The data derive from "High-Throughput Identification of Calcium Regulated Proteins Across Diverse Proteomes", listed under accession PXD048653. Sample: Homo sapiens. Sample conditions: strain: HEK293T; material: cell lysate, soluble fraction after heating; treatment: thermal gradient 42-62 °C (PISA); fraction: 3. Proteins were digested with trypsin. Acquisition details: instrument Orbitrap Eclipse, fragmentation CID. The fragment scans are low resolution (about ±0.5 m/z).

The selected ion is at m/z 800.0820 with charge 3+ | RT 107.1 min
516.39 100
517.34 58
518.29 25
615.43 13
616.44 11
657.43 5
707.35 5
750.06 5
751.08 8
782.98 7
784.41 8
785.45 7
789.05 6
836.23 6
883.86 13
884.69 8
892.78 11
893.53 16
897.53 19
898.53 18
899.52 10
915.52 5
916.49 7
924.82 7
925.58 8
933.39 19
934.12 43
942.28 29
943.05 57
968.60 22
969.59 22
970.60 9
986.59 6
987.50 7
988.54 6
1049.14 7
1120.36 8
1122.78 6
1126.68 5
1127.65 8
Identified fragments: {"y4": 516.39, "b17++": 942.28, "b7": 968.60, "b6": 897.53, "y18++ or b17-H2O++": 933.39, "y5": 615.43, "b16++": 892.78, "y8": 899.52, "b5": 784.41, "y9": 986.59, "b9": 1126.68}
Peptide candidates:
1) (tmtpro)-ATGSYIAGTN(deam)GNSNGLVPMLR [tentative]
2) (tmtpro)-ATGSYIAGTNGNSN(deam)GLVPMLR [speculative]
3) (tmtpro)-ATGSYIAGTNGN(deam)SNGLVPMLR [speculative]
Positional isomers that this scan does not fully resolve.
Taxon: Homo sapiens; Precursor neutral mass: 2397.224 Da